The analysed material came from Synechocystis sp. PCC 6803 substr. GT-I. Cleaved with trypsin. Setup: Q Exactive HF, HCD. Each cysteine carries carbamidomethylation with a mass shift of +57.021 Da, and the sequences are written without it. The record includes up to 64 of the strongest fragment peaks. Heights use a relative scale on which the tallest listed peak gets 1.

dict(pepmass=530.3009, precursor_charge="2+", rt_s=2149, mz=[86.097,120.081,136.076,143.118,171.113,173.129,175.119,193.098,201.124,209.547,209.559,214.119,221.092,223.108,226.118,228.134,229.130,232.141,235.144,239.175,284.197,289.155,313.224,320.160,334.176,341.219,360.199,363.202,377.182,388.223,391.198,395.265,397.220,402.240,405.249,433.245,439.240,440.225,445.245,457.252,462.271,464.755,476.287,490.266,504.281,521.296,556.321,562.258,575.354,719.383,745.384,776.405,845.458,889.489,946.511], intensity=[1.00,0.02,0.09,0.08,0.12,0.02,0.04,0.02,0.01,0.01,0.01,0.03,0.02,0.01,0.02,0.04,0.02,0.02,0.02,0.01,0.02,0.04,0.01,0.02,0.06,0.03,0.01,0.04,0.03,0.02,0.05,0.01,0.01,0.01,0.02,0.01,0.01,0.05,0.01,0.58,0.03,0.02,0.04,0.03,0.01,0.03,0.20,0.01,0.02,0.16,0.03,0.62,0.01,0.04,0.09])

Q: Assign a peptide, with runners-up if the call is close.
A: LGIGYVPQGR
Confidence in the match: 99%

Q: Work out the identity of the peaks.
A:
y1: 175.119
y2: 232.141
y3: 360.199
y4: 457.252
y5: 556.321
y6: 719.383
y7: 776.405
y8: 889.489
y8^2: 445.245
y9: 946.511
b2: 171.113
b3: 284.197
b4: 341.219
b5: 504.281
y4-H2O: 439.240
y4-NH3: 440.225
a2: 143.118
a4: 313.224
a5: 476.287
prec-H2O^2: 521.296
internal-GY-CO: 193.098
internal-GY: 221.092
internal-PQ: 226.118
internal-GIG: 228.134
internal-GYV: 320.160
internal-IGY: 334.176
internal-GIGY: 391.198
internal-IGYV: 433.245
immonium L/I: 86.097
immonium Y: 136.076

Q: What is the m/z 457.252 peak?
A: m/z 457.252 is labelled y4, which refers to the last 4 residues (PQGR), charge 1+.

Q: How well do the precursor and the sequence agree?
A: theoretical_mz=530.3009; error=0.0 ppm.

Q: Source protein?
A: High-affinity branched-chain amino acid transport ATP-binding protein (braG or livF, Q55753), residues 92 to 101.